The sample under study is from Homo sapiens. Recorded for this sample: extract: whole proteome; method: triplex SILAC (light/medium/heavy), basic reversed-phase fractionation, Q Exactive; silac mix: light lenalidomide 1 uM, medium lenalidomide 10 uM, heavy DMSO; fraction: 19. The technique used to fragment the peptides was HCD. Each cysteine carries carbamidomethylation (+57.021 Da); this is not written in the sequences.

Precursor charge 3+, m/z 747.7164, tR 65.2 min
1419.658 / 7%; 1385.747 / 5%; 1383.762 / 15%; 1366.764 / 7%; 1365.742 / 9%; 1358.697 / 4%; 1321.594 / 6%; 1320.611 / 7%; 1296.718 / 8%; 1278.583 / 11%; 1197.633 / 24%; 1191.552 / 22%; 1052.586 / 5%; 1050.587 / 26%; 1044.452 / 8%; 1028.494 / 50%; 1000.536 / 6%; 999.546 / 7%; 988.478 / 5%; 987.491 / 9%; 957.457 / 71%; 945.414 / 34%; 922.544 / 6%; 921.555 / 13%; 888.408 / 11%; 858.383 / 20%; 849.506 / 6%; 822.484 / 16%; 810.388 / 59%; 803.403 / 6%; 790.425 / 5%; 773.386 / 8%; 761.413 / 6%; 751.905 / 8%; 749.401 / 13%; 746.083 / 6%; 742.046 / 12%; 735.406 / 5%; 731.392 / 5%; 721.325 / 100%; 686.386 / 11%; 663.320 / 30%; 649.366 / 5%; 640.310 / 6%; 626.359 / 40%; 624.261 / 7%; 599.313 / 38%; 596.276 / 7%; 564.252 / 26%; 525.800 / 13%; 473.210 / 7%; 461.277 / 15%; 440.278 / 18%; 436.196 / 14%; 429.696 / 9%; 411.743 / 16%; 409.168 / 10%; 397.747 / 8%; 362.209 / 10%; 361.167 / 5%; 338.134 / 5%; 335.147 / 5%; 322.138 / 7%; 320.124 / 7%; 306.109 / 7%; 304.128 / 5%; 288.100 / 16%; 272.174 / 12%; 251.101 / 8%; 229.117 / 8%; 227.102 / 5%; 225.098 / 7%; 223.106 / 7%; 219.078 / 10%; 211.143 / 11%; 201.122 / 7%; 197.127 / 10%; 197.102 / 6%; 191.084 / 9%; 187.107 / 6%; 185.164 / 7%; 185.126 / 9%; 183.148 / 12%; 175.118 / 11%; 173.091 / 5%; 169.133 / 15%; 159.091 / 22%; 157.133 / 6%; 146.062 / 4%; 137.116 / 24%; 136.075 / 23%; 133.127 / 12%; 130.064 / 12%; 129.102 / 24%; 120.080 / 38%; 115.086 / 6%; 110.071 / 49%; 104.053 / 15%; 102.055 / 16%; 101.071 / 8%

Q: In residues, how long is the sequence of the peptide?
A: It has 19 residues.

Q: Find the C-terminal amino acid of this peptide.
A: Arginine, symbol R.

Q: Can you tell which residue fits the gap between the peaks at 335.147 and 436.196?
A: Observed 101.049, residue mass 101.048, matched to threonine (T).

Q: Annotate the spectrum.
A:
102.055 → imm(E)
110.071 → imm(H)
120.080 → imm(F)
175.118 → y1
304.128 → y5-NH3++
335.147 → y2
361.167 → y6++
362.209 → b6++
411.743 → b7++
429.696 → y7++
436.196 → y3
461.277 → b8++
473.210 → y8++
525.800 → b9++
596.276 → y10++
626.359 → b5
721.325 → y6
742.046 → parent-NH3+++
751.905 → b13-H2O++
822.484 → b7
858.383 → y7
921.555 → b8
945.414 → y8
1050.587 → b9
1191.552 → y10
1296.718 → b11
1365.742 → b12-H2O
1383.762 → b12
1419.658 → y12

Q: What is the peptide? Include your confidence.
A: RELLNPVVEFVSHPSTTCR - 0.99